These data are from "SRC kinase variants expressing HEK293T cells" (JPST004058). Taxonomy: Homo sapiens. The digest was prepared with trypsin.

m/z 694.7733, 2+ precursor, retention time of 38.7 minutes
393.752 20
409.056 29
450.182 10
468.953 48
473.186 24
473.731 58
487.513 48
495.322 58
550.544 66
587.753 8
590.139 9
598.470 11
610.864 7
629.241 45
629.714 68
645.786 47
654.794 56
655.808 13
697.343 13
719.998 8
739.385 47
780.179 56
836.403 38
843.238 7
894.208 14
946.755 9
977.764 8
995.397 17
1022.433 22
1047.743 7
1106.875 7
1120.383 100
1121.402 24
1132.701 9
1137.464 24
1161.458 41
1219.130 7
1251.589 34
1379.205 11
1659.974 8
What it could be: no confident match